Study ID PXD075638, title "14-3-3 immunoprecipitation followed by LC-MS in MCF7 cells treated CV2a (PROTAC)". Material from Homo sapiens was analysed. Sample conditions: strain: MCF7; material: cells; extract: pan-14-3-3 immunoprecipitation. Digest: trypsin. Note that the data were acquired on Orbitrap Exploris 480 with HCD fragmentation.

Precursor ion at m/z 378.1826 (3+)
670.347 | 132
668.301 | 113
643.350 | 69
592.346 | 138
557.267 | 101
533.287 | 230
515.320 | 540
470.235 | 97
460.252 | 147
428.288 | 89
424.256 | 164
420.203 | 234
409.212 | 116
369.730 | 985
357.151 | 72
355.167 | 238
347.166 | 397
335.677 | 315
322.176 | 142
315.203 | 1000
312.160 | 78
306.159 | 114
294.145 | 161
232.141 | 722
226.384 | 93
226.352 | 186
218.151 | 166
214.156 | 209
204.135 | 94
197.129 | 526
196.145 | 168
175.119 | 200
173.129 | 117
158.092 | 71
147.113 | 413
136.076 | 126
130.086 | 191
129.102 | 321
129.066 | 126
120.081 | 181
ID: NNSFHINMR (almost certain, 99%)
PTMs: none | Monoisotopic mass: 1131.5244 Da | Mass error: +1.4 ppm | Backbone bonds with an ion: 6 of 8 | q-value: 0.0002
Labelled peaks:
m/z 120.081: Imm-F
m/z 158.092: y1-NH3
m/z 175.119: y1
m/z 306.159: y2
m/z 335.677: y5++
m/z 409.212: y6++
m/z 420.203: y3
m/z 533.287: y4
m/z 670.347: y5